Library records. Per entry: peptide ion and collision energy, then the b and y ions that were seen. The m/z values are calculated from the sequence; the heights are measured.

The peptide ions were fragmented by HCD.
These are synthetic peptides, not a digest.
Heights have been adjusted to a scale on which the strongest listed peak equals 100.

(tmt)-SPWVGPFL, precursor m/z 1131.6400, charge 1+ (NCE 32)
279.1703	3	y2
317.2022	44	b1
376.2231	13	y3
414.2550	3	b2
433.2445	13	y4
532.3130	7	y5
600.3343	88	b3
699.4027	100	b4
718.3923	3	y6
756.4242	52	b5
815.4450	29	y7
853.4769	2	b6
1000.5453	12	b7

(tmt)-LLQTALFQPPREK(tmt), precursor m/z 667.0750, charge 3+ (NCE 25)
343.2543	51	b1
376.2757	24	y1
428.2661	31	y5²⁺
456.3383	24	b2
505.3183	9	y2
565.8296	12	y7²⁺
584.3969	13	b3
622.3716	16	y8²⁺
657.8902	26	y9²⁺
685.4446	13	b4
708.4141	38	y10²⁺
756.4817	26	b5
772.4434	56	y11²⁺
812.4746	9	b12²⁺
828.9854	100	y12²⁺
869.5658	25	b6
1016.6342	19	b7
1144.6927	24	b8

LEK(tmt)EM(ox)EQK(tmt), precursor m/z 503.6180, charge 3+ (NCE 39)
243.1339	7	b2
300.6996	7	b3²⁺
365.2209	4	b4²⁺
376.2757	32	y1
504.3343	100	y2
600.3918	10	b3
633.3769	24	y3
633.8600	8	y6²⁺
729.4344	10	b4

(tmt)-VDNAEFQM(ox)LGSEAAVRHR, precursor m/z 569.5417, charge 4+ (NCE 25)
175.1190	14	y1
491.7625	100	y9²⁺
506.5929	29	y13³⁺
548.3045	86	y10²⁺
558.3085	29	b3
621.8222	86	y11²⁺
629.3456	43	b4
685.8515	43	y12²⁺
758.3882	71	b5
759.3857	57	y13²⁺